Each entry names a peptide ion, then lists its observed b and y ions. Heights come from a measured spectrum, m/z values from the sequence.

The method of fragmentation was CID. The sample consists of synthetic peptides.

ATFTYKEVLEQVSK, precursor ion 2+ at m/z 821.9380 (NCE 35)
234.145 / 7% y2
320.160 / 2% b3
333.213 / 12% y3
421.208 / 9% b4
461.272 / 22% y4
466.258 / 1% y8++
527.284 / 4% b9++
530.306 / 7% y9++
584.271 / 10% b5
590.314 / 32% y5
611.838 / 6% y10++
655.835 / 8% b11++
662.361 / 26% y11++
703.398 / 49% y6
705.369 / 7% b12++
712.366 / 7% b6
735.896 / 71% y12++
748.885 / 6% b13++
786.419 / 24% y13++
802.467 / 51% y7
841.409 / 19% b7
931.509 / 100% y8
940.477 / 36% b8
1053.562 / 31% b9
1059.604 / 85% y9
1182.604 / 29% b10
1222.668 / 42% y10
1310.663 / 17% b11
1323.715 / 21% y11
1409.731 / 26% b12
1470.784 / 7% y12
1496.763 / 11% b13

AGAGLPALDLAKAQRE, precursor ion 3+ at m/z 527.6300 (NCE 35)
152.584 / 1% y2++
200.103 / 5% b3
252.132 / 1% y4++
257.124 / 9% b4
304.162 / 1% y2
316.180 / 1% y5++
351.698 / 1% y6++
370.208 / 100% b5
408.240 / 4% y7++
432.220 / 1% y3
465.754 / 2% y8++
467.261 / 1% b6
503.257 / 3% y4
538.298 / 1% b7
539.816 / 1% b12++
557.814 / 4% y10++
575.335 / 1% b13++
631.352 / 1% y5
639.364 / 1% b14++
651.382 / 1% b8
662.883 / 24% y12++
691.394 / 80% y13++
702.389 / 1% y6
717.415 / 1% b15++
726.912 / 38% y14++
755.423 / 27% y15++
766.409 / 1% b9
815.473 / 1% y7
879.493 / 1% b10
930.500 / 1% y8
950.531 / 1% b11
1043.584 / 1% y9
1078.625 / 1% b12
1114.621 / 1% y10
1149.663 / 1% b13
1211.674 / 1% y11

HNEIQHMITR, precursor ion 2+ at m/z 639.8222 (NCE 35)
252.109 / 10% b2
276.167 / 5% y2
329.179 / 2% y5++
380.180 / 4% b6++
381.152 / 22% b3
389.251 / 4% y3
393.208 / 3% y6++
449.750 / 2% y7++
494.236 / 10% b4
502.243 / 4% b8++
514.271 / 5% y8++
520.291 / 8% y4
571.293 / 25% y9++
622.294 / 100% b5
657.350 / 10% y5
759.353 / 1% b6
785.409 / 18% y6
890.394 / 4% b7
898.493 / 17% y7
1003.478 / 4% b8
1027.535 / 27% y8
1104.526 / 4% b9
1141.578 / 10% y9

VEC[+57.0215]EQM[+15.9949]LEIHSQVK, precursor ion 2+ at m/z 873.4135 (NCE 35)
246.181 / 1% y2
374.240 / 16% y3
389.149 / 9% b3
420.732 / 1% y7++
461.272 / 48% y4
477.274 / 1% y8++
518.192 / 7% b4
598.331 / 95% y5
614.821 / 6% y10++
643.281 / 1% b10++
646.250 / 8% b5
679.343 / 6% y11++
686.797 / 5% b11++
711.415 / 67% y6
750.827 / 32% b12++
759.358 / 100% y12++
793.286 / 10% b6
800.361 / 11% b13++
823.879 / 17% y13++
840.457 / 62% y7
906.370 / 10% b7
953.541 / 40% y8
1035.412 / 21% b8
1100.577 / 29% y9
1148.496 / 18% b9
1228.635 / 15% y10
1285.555 / 36% b10
1357.678 / 10% y11
1372.587 / 9% b11
1500.646 / 9% b12
1517.709 / 6% y12
1599.714 / 12% b13
1646.751 / 1% y13

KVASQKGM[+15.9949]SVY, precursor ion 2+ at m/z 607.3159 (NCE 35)
182.081 / 3% y1
228.171 / 9% b2
281.150 / 6% y2
299.208 / 14% b3
321.700 / 1% b6++
350.211 / 1% b7++
350.670 / 1% y6++
368.182 / 6% y3
386.240 / 6% b4
414.700 / 3% y7++
423.729 / 7% b8++
458.216 / 7% y8++
467.245 / 14% b9++
493.734 / 18% y9++
514.298 / 17% b5
515.217 / 6% y4
516.779 / 100% b10++
543.268 / 2% y10++
572.238 / 2% y5
642.393 / 19% b6
699.415 / 5% b7
700.333 / 11% y6
828.392 / 6% y7
846.450 / 12% b8
915.424 / 17% y8
933.482 / 3% b9
986.461 / 41% y9
1032.551 / 2% b10
1085.530 / 22% y10

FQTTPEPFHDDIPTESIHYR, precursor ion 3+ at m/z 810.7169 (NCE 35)
238.124 / 1% y3++
276.134 / 8% b2
338.182 / 2% y2
377.182 / 2% b3
402.704 / 1% y6++
453.227 / 1% y7++
475.241 / 3% y3
478.230 / 2% b4
501.754 / 20% y8++
543.256 / 1% b9++
558.296 / 9% y9++
588.325 / 2% y4
600.770 / 1% b10++
615.809 / 1% y10++
658.283 / 2% b11++
673.323 / 2% y11++
675.357 / 5% y5
704.325 / 2% b6
714.825 / 5% b12++
741.852 / 2% y12++
801.378 / 8% b7
804.400 / 2% y6
813.875 / 1% b14++
863.913 / 15% y14++
878.397 / 1% b15++
905.448 / 3% y7
928.434 / 2% y15++
948.446 / 1% b8
976.961 / 95% y16++
978.455 / 21% b17++
1002.500 / 24% y8
1027.484 / 35% y17++
1046.984 / 6% b18++
1078.008 / 100% y18++
1085.505 / 1% b9
1115.584 / 3% y9
1128.516 / 2% b19++
1142.037 / 1% y19++
1200.532 / 1% b10
1230.611 / 1% y10
1315.559 / 3% b11
1345.638 / 1% y11
1428.643 / 6% b12
1482.697 / 1% y12
1626.743 / 1% b14
1629.766 / 1% y13
1726.818 / 1% y14
1755.786 / 1% b15

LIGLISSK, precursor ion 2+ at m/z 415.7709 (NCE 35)
147.113 / 1% y1
227.175 / 24% b2
234.145 / 1% y2
284.197 / 2% b3
321.177 / 2% y3
359.229 / 1% y7++
397.281 / 3% b4
434.261 / 6% y4
510.365 / 1% b5
547.345 / 1% y5
597.397 / 1% b6
604.366 / 100% y6
684.429 / 1% b7
717.451 / 3% y7

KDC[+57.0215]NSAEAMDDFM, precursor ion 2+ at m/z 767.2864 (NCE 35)
244.129 / 1% b2
297.127 / 18% y2
403.161 / 1% b7++
404.160 / 4% b3
412.154 / 6% y3
504.200 / 5% b9++
518.203 / 5% b4
527.181 / 21% y4
561.713 / 8% b10++
605.235 / 13% b5
619.227 / 37% b11++
658.221 / 43% y5
676.272 / 59% b6
692.761 / 88% b12++
729.258 / 67% y6
805.315 / 100% b7
858.301 / 33% y7
876.352 / 67% b8
929.338 / 14% y8
1007.392 / 97% b9
1016.370 / 8% y9
1122.419 / 24% b10
1130.413 / 2% y10
1237.446 / 48% b11
1290.443 / 5% y11
1384.514 / 12% b12
1405.470 / 1% y12

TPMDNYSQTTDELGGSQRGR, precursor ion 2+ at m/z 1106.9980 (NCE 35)
330.148 / 1% b3
388.242 / 1% y3
445.175 / 1% b4
516.300 / 1% y4
537.768 / 1% y10++
559.218 / 1% b5
588.292 / 1% y11++
603.332 / 1% y5
660.354 / 2% y6
717.375 / 1% y7
722.281 / 2% b6
746.361 / 1% y14++
809.313 / 1% b7
827.893 / 2% y15++
830.459 / 8% y8
884.914 / 100% y16++
937.372 / 3% b8
942.428 / 18% y17++
959.502 / 42% y9
991.431 / 1% b18++
1007.948 / 11% y18++
1019.942 / 1% b19++
1038.420 / 2% b9
1056.474 / 4% y19++
1074.529 / 3% y10
1139.467 / 1% b10
1175.576 / 1% y11
1254.494 / 17% b11
1276.624 / 2% y12
1383.537 / 1% b12
1404.683 / 1% y13
1491.715 / 1% y14
1496.621 / 1% b13
1654.778 / 1% y15
1981.856 / 1% b18

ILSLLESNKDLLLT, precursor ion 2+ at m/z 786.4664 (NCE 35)
227.175 / 1% b2
233.150 / 2% y2
314.207 / 1% b3
346.234 / 1% y3
427.292 / 1% b4
459.318 / 1% y4
499.798 / 1% b9++
540.376 / 3% b5
557.311 / 3% b10++
573.324 / 1% y10++
574.345 / 1% y5
613.853 / 31% b11++
669.418 / 6% b6
670.395 / 100% b12++
673.382 / 1% y12++
702.440 / 1% y6
726.937 / 76% b13++
756.450 / 2% b7
816.483 / 1% y7
870.493 / 1% b8
903.515 / 2% y8
998.588 / 1% b9
1032.557 / 2% y9
1113.615 / 3% b10
1145.641 / 1% y10
1226.699 / 16% b11
1258.725 / 1% y11
1339.783 / 27% b12
1345.757 / 1% y12
1452.867 / 1% b13

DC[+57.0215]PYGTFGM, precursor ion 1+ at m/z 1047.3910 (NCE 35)
354.148 / 1% y3
373.118 / 1% b3
455.196 / 1% y4
512.217 / 3% y5
536.181 / 6% b4
593.202 / 4% b5
675.281 / 1% y6
694.250 / 18% b6
772.333 / 100% y7
841.319 / 43% b7
898.340 / 16% b8
932.364 / 5% y8

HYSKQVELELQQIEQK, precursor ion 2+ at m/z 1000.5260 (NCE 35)
301.130 / 30% b2
388.162 / 8% b3
404.214 / 12% y3
493.259 / 1% b8++
508.275 / 2% y8++
516.257 / 12% b4
517.298 / 25% y4
557.780 / 1% b9++
564.817 / 1% y9++
614.322 / 3% b10++
629.338 / 6% y10++
644.315 / 9% b5
645.357 / 26% y5
678.351 / 6% b11++
742.381 / 13% b12++
743.383 / 54% b6
773.415 / 35% y6
798.923 / 13% b13++
806.949 / 10% y13++
850.465 / 51% y14++
863.444 / 33% b14++
872.426 / 67% b7
886.499 / 86% y7
927.473 / 78% b15++
931.997 / 76% y15++
985.510 / 62% b8
1015.542 / 53% y8
1114.553 / 73% b9
1128.626 / 82% y9
1227.637 / 58% b10
1257.668 / 87% y10
1355.695 / 47% b11
1356.737 / 100% y11
1483.754 / 32% b12
1484.796 / 75% y12
1596.838 / 52% b13
1612.891 / 23% y13
1699.922 / 80% y14
1725.881 / 37% b14
1853.939 / 1% b15
1862.986 / 2% y15